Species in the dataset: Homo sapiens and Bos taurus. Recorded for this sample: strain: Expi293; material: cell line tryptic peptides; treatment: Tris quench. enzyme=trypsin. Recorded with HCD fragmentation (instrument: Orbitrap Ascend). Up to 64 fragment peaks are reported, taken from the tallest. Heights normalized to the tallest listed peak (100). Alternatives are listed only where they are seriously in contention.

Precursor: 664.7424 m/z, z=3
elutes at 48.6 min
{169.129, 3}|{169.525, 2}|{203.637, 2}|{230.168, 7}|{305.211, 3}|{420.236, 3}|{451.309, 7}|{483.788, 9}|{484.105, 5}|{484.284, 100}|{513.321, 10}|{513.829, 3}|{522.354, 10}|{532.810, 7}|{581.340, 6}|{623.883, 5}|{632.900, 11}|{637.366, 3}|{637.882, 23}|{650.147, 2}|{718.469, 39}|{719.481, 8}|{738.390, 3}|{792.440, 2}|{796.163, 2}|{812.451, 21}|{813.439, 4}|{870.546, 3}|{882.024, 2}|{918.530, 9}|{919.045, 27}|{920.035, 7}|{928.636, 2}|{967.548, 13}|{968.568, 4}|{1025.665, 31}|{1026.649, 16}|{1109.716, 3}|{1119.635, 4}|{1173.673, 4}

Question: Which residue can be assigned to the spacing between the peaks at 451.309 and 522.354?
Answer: Spacing 71.045 -> alanine (A), residue mass 71.037.

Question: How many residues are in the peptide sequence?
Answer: Number of residues: 10.

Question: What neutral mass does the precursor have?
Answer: It is 1991.205 Da, since (m/z − 1.00728) × 3 gives that value.

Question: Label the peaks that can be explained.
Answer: 484.28 b3 2+ | 718.47 y4 | 1025.67 y7 | 637.88 b6 2+ | 967.55 b3 | 522.35 y2 | 532.81 b4 2+ | 451.31 y1 | 581.34 b5 2+ | 305.21 tag ion | 420.24 b1

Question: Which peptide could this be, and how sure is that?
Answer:
* [+304.2071]-DK[+304.2071]DPPIPVAK[+304.2071]: 99%

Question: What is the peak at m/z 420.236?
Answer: m/z 420.236, ion b1, the first residue (D), charge 1+.

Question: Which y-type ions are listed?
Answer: y1, y2, y4 and y7.

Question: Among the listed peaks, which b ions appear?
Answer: b1, b3, b4, b5 and b6.

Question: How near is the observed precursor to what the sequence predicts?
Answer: Referenced to the computed m/z of 664.7485, the error is -9.2 ppm.